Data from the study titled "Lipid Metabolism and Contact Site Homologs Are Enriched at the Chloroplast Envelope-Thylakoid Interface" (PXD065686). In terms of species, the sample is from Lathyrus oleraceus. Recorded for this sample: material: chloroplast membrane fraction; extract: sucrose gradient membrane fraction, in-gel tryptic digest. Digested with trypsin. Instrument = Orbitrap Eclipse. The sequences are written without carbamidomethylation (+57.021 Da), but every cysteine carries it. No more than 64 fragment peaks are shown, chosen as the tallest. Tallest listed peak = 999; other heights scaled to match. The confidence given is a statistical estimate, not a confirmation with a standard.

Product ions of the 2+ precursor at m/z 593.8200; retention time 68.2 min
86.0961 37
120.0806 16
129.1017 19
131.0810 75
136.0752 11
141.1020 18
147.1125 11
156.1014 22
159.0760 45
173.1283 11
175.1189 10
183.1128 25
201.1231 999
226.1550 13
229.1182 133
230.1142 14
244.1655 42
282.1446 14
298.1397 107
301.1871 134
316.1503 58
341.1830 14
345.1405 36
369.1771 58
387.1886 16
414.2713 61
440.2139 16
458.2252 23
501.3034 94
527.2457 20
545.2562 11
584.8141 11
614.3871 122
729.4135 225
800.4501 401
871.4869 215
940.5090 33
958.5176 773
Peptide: DISAADLSLGPK 0.99
Mods: none
Chemical formula: C51H87N13O19
Error: +1.1 ppm
Cleavages seen: 10 of 11
From protein: Glutathione S-transferase dhar3 (KIW84_053562, A0A9D4WTA4)
Position in protein: 197-208
Observed mass: 1185.625 Da
Residues the ladder does not order: D1-I2
Assigned peaks: {"86.0961": "imm L/I", "129.1017": "y1-H2O+", "131.0810": "int SA-CO", "147.1125": "y1+", "159.0760": "int SA", "201.1231": "a2+", "226.1550": "y2-H2O+", "229.1182": "b2+", "230.1142": "int SAA", "244.1655": "y2+", "298.1397": "b3-H2O+", "301.1871": "y3+", "316.1503": "b3+", "345.1405": "int SAAD", "369.1771": "b4-H2O+", "387.1886": "b4+", "414.2713": "y4+", "440.2139": "b5-H2O+", "458.2252": "b5+", "501.3034": "y5+", "584.8141": "p-H2O++", "614.3871": "y6+", "729.4135": "y7+", "800.4501": "y8+", "871.4869": "y9+", "940.5090": "y10-H2O+", "958.5176": "y10+"}